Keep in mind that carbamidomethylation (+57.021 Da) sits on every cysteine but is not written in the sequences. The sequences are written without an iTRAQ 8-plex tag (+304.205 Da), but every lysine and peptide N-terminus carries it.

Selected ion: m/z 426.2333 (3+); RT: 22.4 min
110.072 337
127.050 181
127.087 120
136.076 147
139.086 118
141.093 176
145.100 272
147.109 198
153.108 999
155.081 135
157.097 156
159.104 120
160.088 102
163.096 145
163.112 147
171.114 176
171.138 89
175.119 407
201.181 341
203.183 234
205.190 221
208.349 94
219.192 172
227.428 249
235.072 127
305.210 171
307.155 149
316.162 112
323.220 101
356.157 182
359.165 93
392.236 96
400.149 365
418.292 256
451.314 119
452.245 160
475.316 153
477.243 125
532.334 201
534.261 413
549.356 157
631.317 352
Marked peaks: 175.119 -> y1 | 305.210 -> whole tag | 307.155 -> y6-H2O++ | 316.162 -> y6++ | 359.165 -> y3-NH3 | 418.292 -> b1 | 475.316 -> b2 | 477.243 -> y4 | 532.334 -> b3 | 534.261 -> y5 | 631.317 -> y6
Assignment: LGGNPGTNSR (near certain)
Calculated monoisotopic mass: 1275.6838 Da
Mass error: -4.5 ppm
Intensity explained: 28%
Cleavages seen: 7 of 9
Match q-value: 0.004
Neutral mass: 1275.678 Da

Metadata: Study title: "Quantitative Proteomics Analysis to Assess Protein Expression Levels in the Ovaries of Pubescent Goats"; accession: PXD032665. organism=Capra hircus. The sample: strain: Anhui white goat; material: ovary; itraq mix: prepubertal and pubertal ovaries. Digestion protease: trypsin. The instrument in this experiment was Q Exactive HF.